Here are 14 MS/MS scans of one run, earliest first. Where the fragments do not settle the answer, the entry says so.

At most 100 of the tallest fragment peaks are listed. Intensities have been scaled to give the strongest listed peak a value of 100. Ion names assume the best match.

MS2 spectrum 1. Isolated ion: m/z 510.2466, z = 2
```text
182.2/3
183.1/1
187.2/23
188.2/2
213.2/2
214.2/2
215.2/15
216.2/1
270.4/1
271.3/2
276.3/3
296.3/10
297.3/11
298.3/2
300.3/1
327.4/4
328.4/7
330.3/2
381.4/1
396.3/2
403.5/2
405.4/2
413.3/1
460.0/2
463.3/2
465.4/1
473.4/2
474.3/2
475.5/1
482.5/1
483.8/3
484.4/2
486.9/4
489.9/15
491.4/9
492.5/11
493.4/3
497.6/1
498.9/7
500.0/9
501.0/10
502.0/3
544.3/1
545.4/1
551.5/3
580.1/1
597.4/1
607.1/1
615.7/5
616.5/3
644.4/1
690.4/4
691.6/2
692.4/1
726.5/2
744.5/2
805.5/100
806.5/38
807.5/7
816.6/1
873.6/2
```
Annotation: 276.3 is y2 +EK, 405.4 is y3 +E, 690.4 is y5 +D[+57.0215]L, 805.5 is y6 +D, 215.2 is b2 +TI, 330.3 is b3 +D, 873.6 is b7, 726.5 is b6-H2O, 187.2 is a2, 691.6 is y5 iso1, 806.5 is y6 iso1
Peptide candidates:
1) TIDD[+57.0215]LEEK, more likely than not, 70%
2) another sequence or form, less likely, 30%

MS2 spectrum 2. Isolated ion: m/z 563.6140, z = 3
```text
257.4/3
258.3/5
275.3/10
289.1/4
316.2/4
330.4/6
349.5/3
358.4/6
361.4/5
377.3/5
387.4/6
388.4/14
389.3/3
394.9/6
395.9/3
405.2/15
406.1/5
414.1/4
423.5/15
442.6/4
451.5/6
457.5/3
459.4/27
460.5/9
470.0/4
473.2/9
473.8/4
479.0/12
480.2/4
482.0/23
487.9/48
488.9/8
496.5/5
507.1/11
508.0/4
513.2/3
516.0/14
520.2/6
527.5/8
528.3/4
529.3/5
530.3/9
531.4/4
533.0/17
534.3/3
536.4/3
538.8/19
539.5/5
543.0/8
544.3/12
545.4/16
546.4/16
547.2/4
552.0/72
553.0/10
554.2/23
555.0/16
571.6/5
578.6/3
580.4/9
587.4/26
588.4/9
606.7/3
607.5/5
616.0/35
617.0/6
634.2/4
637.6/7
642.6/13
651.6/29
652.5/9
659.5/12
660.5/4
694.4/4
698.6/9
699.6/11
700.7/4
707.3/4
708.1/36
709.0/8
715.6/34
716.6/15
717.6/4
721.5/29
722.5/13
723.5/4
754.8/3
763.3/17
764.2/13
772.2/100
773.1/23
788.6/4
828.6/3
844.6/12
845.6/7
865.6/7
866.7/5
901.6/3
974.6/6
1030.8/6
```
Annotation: nothing assigned
Peptide candidates: none found

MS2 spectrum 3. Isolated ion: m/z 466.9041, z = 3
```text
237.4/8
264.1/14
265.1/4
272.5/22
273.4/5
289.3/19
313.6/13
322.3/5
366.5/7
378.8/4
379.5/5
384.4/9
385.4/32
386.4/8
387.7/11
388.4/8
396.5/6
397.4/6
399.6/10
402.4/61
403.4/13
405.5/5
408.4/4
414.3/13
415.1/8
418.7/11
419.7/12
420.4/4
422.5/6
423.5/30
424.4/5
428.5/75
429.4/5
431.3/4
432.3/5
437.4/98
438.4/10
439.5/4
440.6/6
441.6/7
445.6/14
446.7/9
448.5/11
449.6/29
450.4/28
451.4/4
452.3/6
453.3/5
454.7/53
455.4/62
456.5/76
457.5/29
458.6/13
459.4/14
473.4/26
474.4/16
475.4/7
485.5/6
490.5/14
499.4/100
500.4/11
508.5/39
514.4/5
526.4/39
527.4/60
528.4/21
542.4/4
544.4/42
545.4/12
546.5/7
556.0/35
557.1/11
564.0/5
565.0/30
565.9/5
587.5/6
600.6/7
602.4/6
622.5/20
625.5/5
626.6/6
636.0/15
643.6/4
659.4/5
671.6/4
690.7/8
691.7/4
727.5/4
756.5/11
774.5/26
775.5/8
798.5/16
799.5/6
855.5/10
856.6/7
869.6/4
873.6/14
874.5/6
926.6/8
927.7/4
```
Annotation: nothing assigned
Peptide candidates: no confident match

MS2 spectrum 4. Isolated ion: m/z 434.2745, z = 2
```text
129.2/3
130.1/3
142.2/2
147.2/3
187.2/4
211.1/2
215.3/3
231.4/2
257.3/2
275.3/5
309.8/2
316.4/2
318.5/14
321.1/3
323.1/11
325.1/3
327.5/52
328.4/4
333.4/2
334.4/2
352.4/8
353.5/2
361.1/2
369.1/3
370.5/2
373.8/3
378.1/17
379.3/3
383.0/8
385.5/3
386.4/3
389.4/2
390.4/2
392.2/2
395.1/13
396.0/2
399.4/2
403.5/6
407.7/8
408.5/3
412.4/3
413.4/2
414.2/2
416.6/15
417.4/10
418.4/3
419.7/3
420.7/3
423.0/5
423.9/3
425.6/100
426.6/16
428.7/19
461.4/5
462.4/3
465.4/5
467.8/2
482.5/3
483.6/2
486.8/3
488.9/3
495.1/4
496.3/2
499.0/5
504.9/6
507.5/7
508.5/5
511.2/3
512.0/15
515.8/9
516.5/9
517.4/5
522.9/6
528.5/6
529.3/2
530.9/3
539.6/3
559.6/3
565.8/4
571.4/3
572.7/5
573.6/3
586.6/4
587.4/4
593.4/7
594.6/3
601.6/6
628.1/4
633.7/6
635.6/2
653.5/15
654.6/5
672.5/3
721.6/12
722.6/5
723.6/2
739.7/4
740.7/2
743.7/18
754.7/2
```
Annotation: 147.2 is y1 +K, 275.3 is y2 +K, 403.5 is y3 +Q, 516.5 is y4 +L, 653.5 is y5 +H, 327.5 is y5++, 378.1 is y6++ +T, 215.3 is b2 +LT, 352.4 is b3 +H, 465.4 is b4 +L, 593.4 is b5 +Q, 721.6 is b6 +K, 129.2 is y1-H2O, 334.4 is b3-H2O, 425.6 is precursor-H2O++, 353.5 is b3 iso1, 654.6 is y5 iso1, 722.6 is b6 iso1
Peptide candidates:
1) LTHLQKK, almost certain, 98%
PTMs: none; Calculated mass: 866.5338 Da; Specificity: one end was not made by the enzyme; Stretches of unproven order: none

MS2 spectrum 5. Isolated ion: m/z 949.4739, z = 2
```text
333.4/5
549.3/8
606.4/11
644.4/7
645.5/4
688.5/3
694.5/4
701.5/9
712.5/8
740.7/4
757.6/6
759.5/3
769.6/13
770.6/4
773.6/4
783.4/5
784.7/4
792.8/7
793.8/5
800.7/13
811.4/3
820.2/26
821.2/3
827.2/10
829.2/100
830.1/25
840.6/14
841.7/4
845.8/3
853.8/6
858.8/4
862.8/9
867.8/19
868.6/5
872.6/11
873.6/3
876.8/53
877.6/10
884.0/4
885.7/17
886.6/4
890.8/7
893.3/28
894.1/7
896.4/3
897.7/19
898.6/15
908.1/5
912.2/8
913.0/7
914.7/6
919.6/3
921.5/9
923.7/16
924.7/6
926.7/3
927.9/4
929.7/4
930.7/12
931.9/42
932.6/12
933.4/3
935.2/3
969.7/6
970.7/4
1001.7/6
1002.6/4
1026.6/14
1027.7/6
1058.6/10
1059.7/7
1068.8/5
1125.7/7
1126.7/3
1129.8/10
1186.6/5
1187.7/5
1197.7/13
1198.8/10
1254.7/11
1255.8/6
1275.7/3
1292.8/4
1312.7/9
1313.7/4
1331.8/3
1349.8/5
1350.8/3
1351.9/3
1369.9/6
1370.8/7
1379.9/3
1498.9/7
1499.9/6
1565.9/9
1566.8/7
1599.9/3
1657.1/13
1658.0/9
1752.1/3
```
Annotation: 333.4 is y3 +SVK, 549.3 is y5 +SE, 712.5 is y6 +Y, 840.6 is y7 +K, 1026.6 is y8 +E[+57.0215], 1125.7 is y9 +V, 1254.7 is y10 +E, 1369.9 is y11 +D, 1498.9 is y12 +E, 1599.9 is y13 +T, 800.7 is y13++, 1657.1 is y14 +G, 829.2 is y14++, 893.3 is y15++ +K, 644.4 is b6, 773.6 is b7 +E, 872.6 is b8 +V, 1058.6 is b9 +E[+57.0215], 1186.6 is b10 +K, 1349.8 is b11 +Y, 1565.9 is b13 +SE, 827.2 is b14++ +S, 876.8 is b15++ +V, 694.5 is y6-H2O, 820.2 is y14-H2O++, 1331.8 is b11-H2O, 841.7 is y7 iso1, 873.6 is b8 iso1, 1027.7 is y8 iso1, 1059.7 is b9 iso1, 1126.7 is y9 iso1, 1187.7 is b10 iso1, 1255.8 is y10 iso1, 1350.8 is b11 iso1, 1499.9 is y12 iso1, 1566.8 is b13 iso1, 1658.0 is y14 iso1
Peptide candidates:
1) LKGTEDEVE[+57.0215]KYSESVK, less likely, 25%
2) LKGTED[+57.0215]EVEKYSESVK, less likely, 15%
3) LKGTE[+57.0215]DEVEKYSESVK, less likely, 15%
4) LKGTEDE[+57.0215]VEKYSESVK, less likely, 10%
5) another sequence or form, less likely, 35%

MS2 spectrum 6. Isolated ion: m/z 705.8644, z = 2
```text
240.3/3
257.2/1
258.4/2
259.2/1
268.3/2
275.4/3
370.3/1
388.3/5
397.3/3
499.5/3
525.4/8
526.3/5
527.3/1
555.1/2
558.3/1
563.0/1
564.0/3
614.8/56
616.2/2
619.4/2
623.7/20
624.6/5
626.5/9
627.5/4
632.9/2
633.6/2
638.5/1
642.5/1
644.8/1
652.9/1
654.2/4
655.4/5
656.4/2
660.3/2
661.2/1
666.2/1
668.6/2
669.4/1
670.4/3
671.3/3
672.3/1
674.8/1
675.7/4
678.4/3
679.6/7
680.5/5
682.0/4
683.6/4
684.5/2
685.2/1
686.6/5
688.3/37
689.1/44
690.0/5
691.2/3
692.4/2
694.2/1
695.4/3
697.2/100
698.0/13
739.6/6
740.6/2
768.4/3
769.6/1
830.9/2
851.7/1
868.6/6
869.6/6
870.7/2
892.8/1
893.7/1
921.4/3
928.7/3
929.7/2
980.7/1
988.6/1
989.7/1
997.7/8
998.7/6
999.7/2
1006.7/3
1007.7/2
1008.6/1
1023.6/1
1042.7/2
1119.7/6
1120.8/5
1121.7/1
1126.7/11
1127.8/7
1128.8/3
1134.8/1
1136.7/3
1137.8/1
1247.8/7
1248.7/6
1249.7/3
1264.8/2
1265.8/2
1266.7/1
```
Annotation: 275.4 is y2 +QK, 388.3 is y3 +L, 626.5 is y5 +TH, 739.6 is y6 +L, 868.6 is y7 +E, 997.7 is y8 +E, 499.5 is y8++, 1126.7 is y9 +E, 564.0 is y9++, 1136.7 is b9, 1264.8 is b10 +Q, 268.3 is b2-NH3, 397.3 is b3-NH3, 655.4 is b5-NH3, 768.4 is b6-NH3, 1006.7 is b8-NH3, 1119.7 is b9-NH3, 1247.8 is b10-NH3, 697.2 is precursor-H2O++, 627.5 is y5 iso1, 656.4 is b5-NH3 iso1, 740.6 is y6 iso1, 1007.7 is b8-NH3 iso1, 1120.8 is b9-NH3 iso1, 1127.8 is y9 iso1, 1137.8 is b9 iso1, 1248.7 is b10-NH3 iso1, 1265.8 is b10 iso1
Peptide candidates:
1) [+57.0215]-QVEEELTHLQK, less likely, 25%
2) QVE[+57.0215]EELTHLQK, less likely, 15%
3) another sequence or form, about even, 60%

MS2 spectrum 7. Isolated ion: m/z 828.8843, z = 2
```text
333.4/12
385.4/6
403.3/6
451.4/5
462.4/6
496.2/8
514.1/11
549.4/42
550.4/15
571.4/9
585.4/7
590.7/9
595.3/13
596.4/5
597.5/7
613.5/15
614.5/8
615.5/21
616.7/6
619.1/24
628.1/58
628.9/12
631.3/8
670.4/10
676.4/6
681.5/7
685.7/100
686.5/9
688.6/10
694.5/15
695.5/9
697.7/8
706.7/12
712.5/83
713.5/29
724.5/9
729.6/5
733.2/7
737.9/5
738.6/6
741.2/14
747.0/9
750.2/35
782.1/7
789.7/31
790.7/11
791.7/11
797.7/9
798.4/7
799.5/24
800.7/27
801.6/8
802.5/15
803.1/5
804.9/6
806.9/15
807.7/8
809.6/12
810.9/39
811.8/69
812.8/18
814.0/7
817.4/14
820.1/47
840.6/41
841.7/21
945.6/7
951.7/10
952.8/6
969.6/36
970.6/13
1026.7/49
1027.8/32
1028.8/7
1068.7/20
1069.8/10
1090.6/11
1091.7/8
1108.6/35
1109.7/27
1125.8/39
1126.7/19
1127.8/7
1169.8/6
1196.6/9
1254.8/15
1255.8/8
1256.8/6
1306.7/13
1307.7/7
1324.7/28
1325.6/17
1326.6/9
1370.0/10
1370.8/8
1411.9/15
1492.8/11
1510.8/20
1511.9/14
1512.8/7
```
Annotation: 333.4 is y3 +SVK, 462.4 is y4 +E, 549.4 is y5 +S, 712.5 is y6 +Y, 840.6 is y7 +K, 969.6 is y8 +E, 1068.7 is y9 +V, 1254.8 is y10 +E[+57.0215], 628.1 is y10++, 685.7 is y11++ +D, 750.2 is y12++ +E, 800.7 is y13++ +T, 403.3 is b4, 817.4 is b7 +E[+57.0215]VE, 945.6 is b8 +K, 1108.6 is b9 +Y, 1324.7 is b11 +SE, 1411.9 is b12 +S, 1510.8 is b13 +V, 694.5 is y6-H2O, 385.4 is b4-H2O, 571.4 is b5-H2O, 670.4 is b6-H2O, 799.5 is b7-H2O, 1090.6 is b9-H2O, 1306.7 is b11-H2O, 1492.8 is b13-H2O, 820.1 is precursor-H2O++, 550.4 is y5 iso1, 695.5 is y6-H2O iso1, 713.5 is y6 iso1, 841.7 is y7 iso1, 970.6 is y8 iso1, 1069.8 is y9 iso1, 1091.7 is b9-H2O iso1, 1109.7 is b9 iso1, 1255.8 is y10 iso1, 1325.6 is b11 iso1, 1511.9 is b13 iso1
Peptide candidates:
1) GTEDE[+57.0215]VEKYSESVK, about even, 40%
2) GTEDEVE[+57.0215]KYSESVK, less likely, 35%
3) another sequence or form, less likely, 25%

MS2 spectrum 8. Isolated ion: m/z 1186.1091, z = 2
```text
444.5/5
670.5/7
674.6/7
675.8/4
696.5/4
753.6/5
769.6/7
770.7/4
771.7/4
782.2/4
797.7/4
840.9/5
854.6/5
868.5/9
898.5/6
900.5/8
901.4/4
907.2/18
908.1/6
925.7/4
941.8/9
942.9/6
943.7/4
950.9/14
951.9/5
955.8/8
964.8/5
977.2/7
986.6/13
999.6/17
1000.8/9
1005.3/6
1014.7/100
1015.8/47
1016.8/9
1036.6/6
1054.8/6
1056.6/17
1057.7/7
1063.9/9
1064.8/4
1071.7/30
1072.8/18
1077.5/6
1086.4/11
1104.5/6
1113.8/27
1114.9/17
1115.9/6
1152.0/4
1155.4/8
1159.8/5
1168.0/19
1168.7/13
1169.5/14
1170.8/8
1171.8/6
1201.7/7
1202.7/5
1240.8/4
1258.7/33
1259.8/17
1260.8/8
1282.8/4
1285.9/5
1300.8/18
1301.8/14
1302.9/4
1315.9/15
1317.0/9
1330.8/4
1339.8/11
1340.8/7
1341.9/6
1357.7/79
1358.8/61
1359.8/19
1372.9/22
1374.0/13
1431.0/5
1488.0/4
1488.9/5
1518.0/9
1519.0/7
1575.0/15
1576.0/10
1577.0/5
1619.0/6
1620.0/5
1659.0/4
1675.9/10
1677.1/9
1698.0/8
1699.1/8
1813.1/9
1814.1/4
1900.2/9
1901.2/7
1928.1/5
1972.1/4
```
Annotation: 674.6 is y6, 1014.7 is y10, 1113.8 is y11 +V, 1285.9 is y12 +D[+57.0215], 1372.9 is y13 +S, 1575.0 is y15 +SD, 1675.9 is y16 +T, 1813.1 is y17 +H, 907.2 is y17++, 1900.2 is y18 +S, 950.9 is y18++, 1086.4 is y21++ +TVA, 696.5 is b7, 797.7 is b8 +T, 999.6 is b10 +SD, 1258.7 is b12 +SD[+57.0215], 1357.7 is b13 +V, 1698.0 is b17, 1928.1 is b19 +TE, 1659.0 is y16-NH3, 1240.8 is b12-H2O, 769.6 is a8, 675.8 is y6 iso1, 1000.8 is b10 iso1, 1015.8 is y10 iso1, 1114.9 is y11 iso1, 1259.8 is b12 iso1, 1358.8 is b13 iso1, 1374.0 is y13 iso1, 1576.0 is y15 iso1, 1677.1 is y16 iso1, 1699.1 is b17 iso1, 1814.1 is y17 iso1, 1901.2 is y18 iso1
Peptide candidates:
1) VTTVASHTSDSD[+57.0215]VPSGVTEVVVK, about even, 60%
2) VTTVASHTSD[+57.0215]SDVPSGVTEVVVK, less likely, 5%
3) another sequence or form, less likely, 35%

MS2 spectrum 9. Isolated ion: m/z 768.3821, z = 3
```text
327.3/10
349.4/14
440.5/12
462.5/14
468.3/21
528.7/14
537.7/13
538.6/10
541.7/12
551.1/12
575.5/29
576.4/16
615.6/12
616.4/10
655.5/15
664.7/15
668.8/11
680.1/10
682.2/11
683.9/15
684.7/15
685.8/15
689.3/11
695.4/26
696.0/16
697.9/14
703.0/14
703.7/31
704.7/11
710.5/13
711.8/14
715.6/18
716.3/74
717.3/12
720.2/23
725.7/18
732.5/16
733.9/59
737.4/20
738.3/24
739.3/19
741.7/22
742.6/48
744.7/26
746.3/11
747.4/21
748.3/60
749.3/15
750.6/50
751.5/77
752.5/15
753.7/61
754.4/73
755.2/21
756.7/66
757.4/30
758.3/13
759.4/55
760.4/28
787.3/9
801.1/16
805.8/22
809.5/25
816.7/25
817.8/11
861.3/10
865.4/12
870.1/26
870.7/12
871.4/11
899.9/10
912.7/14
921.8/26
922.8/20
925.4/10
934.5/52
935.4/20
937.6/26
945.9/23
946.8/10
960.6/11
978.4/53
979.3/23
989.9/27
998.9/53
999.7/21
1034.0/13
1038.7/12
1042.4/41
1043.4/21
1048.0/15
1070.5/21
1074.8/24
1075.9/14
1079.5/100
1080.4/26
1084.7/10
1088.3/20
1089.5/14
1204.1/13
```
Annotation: 921.8 is y16++, 978.4 is y17++ +I, 1042.4 is y18++ +K, 750.6 is b7, 865.4 is b8 +S[+27.9949], 615.6 is b11++ +VHK, 1079.5 is b19++
Peptide candidates:
1) YGKIAGC[+57.0215]S[+27.9949]VHKGFAFVQYDK, more likely than not, 65%
2) YGKIAGC[+57.0215]SVHK[+27.9949]GFAFVQYDK, less likely, 15%
3) another sequence or form, less likely, 20%

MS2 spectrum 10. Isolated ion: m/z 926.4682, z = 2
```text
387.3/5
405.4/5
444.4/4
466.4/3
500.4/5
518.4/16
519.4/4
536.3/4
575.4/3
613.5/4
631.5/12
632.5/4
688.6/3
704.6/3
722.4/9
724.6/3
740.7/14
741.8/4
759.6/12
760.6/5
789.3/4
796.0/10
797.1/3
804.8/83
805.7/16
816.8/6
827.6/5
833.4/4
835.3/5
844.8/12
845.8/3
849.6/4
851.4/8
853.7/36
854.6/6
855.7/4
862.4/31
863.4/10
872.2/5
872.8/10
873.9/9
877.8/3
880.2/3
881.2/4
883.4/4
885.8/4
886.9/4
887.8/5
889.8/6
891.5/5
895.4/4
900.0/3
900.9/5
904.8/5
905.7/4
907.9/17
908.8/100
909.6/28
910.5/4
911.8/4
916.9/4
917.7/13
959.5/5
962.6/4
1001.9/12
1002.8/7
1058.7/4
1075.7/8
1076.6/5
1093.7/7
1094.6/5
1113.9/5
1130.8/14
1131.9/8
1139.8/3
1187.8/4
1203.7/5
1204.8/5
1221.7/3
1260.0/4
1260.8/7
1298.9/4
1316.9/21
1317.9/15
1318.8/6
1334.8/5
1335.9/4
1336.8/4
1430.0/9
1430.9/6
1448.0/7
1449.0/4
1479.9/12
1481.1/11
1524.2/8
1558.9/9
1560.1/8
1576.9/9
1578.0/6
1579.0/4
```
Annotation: 405.4 is y3 +EEK, 631.5 is y5 +LL, 759.6 is y6 +K, 872.8 is y7 +I, 1001.9 is y8 +E, 1130.8 is y9 +E, 1316.9 is y10 +E[+57.0215], 1479.9 is y11 +Y, 740.7 is y11++, 804.8 is y12++ +K, 862.4 is y13++ +D, 536.3 is b4, 722.4 is b5 +E[+57.0215], 851.4 is b6 +E, 1093.7 is b8 +EI, 1221.7 is b9 +K, 1334.8 is b10 +L, 1448.0 is b11 +L, 1576.9 is b12 +E, 853.7 is b13++ +E, 387.3 is y3-H2O, 613.5 is y5-H2O, 1298.9 is y10-H2O, 962.6 is b7-H2O, 1075.7 is b8-H2O, 1203.7 is b9-H2O, 1430.0 is b11-H2O, 1558.9 is b12-H2O, 518.4 is y4 or b4-H2O, 917.7 is precursor-H2O++, 632.5 is y5 iso1, 760.6 is y6 iso1, 1002.8 is y8 iso1, 1094.6 is b8 iso1, 1131.9 is y9 iso1, 1317.9 is y10 iso1, 1335.9 is b10 iso1, 1449.0 is b11 iso1, 1481.1 is y11 iso1, 1560.1 is b12-H2O iso1, 1578.0 is b12 iso1
Peptide candidates:
1) EDKYE[+57.0215]EEIKLLEEK, more likely than not, 70%
2) another sequence or form, less likely, 30%

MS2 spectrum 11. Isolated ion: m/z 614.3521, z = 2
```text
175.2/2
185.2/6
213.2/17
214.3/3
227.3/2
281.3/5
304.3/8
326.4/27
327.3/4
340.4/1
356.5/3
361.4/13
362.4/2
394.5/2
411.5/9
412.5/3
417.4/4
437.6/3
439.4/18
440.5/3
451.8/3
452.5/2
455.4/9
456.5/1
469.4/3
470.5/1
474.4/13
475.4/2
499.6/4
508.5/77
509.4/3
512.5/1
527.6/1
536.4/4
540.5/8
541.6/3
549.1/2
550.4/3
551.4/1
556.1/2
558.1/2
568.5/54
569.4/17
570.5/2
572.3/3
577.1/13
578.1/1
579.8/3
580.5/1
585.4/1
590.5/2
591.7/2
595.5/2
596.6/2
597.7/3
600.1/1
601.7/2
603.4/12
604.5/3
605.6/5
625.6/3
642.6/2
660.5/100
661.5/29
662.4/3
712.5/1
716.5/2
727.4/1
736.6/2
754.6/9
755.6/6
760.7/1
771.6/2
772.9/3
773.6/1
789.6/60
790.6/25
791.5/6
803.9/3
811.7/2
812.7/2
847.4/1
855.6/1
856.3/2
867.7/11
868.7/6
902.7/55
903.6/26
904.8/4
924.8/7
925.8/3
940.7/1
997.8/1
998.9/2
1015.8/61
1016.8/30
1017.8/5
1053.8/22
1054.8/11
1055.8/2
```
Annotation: 361.4 is y2 +E[+57.0215]R, 474.4 is y3 +L, 603.4 is y4 +E, 660.5 is y5 +G, 789.6 is y6 +E, 902.7 is y7 +L, 1015.8 is y8 +I, 508.5 is y8++, 213.2 is b2 +LV, 326.4 is b3 +I, 439.4 is b4 +L, 568.5 is b5 +E, 625.6 is b6 +G, 754.6 is b7 +E, 867.7 is b8 +L, 1053.8 is b9 +E[+57.0215], 642.6 is y5-H2O, 771.6 is y6-H2O, 550.4 is b5-H2O, 185.2 is a2, 411.5 is a4, 605.6 is precursor-H2O++, 362.4 is y2 iso1, 440.5 is b4 iso1, 475.4 is y3 iso1, 551.4 is b5-H2O iso1, 569.4 is b5 iso1, 604.5 is y4 iso1, 661.5 is y5 iso1, 755.6 is b7 iso1, 790.6 is y6 iso1, 868.7 is b8 iso1, 903.6 is y7 iso1, 1016.8 is y8 iso1, 1054.8 is b9 iso1
Peptide candidates:
1) LVILEGELE[+57.0215]R, more likely than not, 70%
2) LVILEGE[+57.0215]LER, less likely, 5%
3) another sequence or form, less likely, 25%

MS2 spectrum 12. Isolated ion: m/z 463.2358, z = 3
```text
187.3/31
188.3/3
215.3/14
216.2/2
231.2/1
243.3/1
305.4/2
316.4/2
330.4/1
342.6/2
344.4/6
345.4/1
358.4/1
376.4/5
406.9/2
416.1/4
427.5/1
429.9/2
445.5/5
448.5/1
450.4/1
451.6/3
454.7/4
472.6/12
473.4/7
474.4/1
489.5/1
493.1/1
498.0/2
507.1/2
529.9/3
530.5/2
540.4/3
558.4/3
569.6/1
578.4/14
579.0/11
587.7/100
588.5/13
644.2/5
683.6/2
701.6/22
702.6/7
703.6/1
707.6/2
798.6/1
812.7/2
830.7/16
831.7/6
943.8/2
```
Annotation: 305.4 is y3 +SAK, 376.4 is y4 +A, 701.6 is y7 +ET[-18.0106]L, 830.7 is y8 +E, 416.1 is y8++, 943.8 is y9 +L, 472.6 is y9++, 529.9 is y10++ +D, 587.7 is y11++ +D, 644.2 is y12++ +I, 215.3 is b2 +TI, 445.5 is b4 +DD, 558.4 is b5 +L, 344.4 is b6++ +E, 812.7 is y8-H2O, 406.9 is y8-H2O++, 578.4 is y11-H2O++, 187.3 is a2, 702.6 is y7 iso1, 831.7 is y8 iso1
Peptide candidates:
1) TIDDLEET[-18.0106]LASAK, about even, 50%
2) TIDDLEE[-18.0106]TLASAK, less likely, 35%
3) another sequence or form, less likely, 15%

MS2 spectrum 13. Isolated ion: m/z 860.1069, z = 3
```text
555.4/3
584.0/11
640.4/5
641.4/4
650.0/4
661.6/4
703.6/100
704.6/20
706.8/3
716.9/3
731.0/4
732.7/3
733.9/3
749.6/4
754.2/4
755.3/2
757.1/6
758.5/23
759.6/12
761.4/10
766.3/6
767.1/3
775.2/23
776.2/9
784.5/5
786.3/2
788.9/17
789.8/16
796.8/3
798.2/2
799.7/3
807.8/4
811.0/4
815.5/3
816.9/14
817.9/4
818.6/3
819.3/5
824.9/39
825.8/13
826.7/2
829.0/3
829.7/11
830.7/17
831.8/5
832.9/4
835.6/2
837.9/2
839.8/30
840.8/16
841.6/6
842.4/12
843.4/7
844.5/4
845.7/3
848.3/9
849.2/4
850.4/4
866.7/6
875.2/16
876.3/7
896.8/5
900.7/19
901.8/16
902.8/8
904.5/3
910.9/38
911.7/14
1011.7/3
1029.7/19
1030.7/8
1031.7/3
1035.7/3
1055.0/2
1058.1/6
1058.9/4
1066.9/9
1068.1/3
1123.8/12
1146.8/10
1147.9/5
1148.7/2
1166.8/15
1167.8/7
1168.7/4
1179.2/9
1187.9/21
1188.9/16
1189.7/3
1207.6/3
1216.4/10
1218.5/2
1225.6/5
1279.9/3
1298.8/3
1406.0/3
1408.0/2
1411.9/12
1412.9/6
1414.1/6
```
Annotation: 661.6 is y6, 758.5 is y7 +P, 829.7 is y8 +A, 900.7 is y9 +A, 1029.7 is y10 +E, 1166.8 is y11 +H, 1146.8 is y22++, 816.9 is y23+++ +R, 835.6 is b7, 1298.8 is b12, 650.0 is b12++, 1411.9 is b13 +L, 775.2 is b14++ +H, 839.8 is b15++ +E, 875.2 is b16++ +A, 910.9 is b17++ +A, 1066.9 is b20++ +PSQ, 1187.9 is b22++ +LE, 1216.4 is b23++ +G, 1011.7 is y10-H2O, 818.6 is b7-NH3, 1035.7 is b9-H2O, 830.7 is b15-H2O++, 584.0 is y11++ or b16+++, 759.6 is y7 iso1, 1030.7 is y10 iso1, 1167.8 is y11 iso1, 1412.9 is b13 iso1
Peptide candidates:
1) ERPQPVQAFSSALHEAAPSQLEGK via the M+1 peak, less likely, 30%
2) ERPQ[+0.9840]PVQAFSSALHEAAPSQLEGK, less likely, 25%
3) ERPQPVQ[+0.9840]AFSSALHEAAPSQLEGK, less likely, 25%
4) another sequence or form, less likely, 20%

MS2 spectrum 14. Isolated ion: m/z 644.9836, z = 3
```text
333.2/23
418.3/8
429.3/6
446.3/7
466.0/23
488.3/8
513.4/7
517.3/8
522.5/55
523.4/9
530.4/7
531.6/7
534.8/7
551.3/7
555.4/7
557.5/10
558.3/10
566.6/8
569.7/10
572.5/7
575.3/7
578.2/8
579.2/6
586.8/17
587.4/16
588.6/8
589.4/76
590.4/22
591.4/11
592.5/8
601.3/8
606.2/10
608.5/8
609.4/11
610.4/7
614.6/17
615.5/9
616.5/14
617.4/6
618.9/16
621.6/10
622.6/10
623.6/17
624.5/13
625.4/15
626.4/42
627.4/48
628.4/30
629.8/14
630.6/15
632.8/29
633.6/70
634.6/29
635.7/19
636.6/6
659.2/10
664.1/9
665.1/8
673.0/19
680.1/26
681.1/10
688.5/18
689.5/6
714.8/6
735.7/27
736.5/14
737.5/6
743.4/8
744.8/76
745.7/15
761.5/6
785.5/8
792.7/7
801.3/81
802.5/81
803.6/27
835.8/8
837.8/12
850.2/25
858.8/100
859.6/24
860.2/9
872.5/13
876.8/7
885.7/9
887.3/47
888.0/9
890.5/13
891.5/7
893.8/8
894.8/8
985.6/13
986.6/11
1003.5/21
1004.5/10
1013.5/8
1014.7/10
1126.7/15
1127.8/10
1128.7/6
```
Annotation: 488.3 is y4, 589.4 is y5 +T, 688.5 is y6 +V, 802.5 is y7 +N, 466.0 is y8++ +K, 522.5 is y9++ +L, 680.1 is y11++ +E[+57.0215]E, 744.8 is y12++ +E, 801.3 is y13++ +L, 858.8 is y14++ +D, 887.3 is y15++ +G, 446.3 is b4, 575.3 is b5 +E, 761.5 is b6 +E[+57.0215], 1003.5 is b8 +EL, 566.6 is b9++ +K, 623.6 is b10++ +N, 673.0 is b11++ +V, 785.5 is y7-NH3, 513.4 is y9-H2O++, 743.4 is b6-H2O, 590.4 is y5 iso1, 689.5 is y6 iso1, 803.6 is y7 iso1, 1004.5 is b8 iso1
Peptide candidates:
1) C[+57.0215]GDLEE[+57.0215]ELKNVTNNLK, more likely than not, 65%
2) C[+57.0215]GDLEEE[+57.0215]LKNVTNNLK, less likely, 5%
3) another sequence or form, less likely, 30%

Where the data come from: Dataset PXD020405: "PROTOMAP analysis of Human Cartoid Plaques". Species: Homo sapiens. The study compares the proteome of ruptured (ulcerated) regions of human carotid atherosclerotic plaques with stable plaque tissue from the same specimens, using the PROTOMAP approach. Sample details: material: carotid atherosclerotic plaque tissue; clinical group: carotid atherosclerosis; method: SDS-PAGE in-gel tryptic digest, label-free LC-MS/MS; fraction: gel band 14. Digestion protease: trypsin. Dissociation method: CID. Fragment tolerance: 0.5 m/z.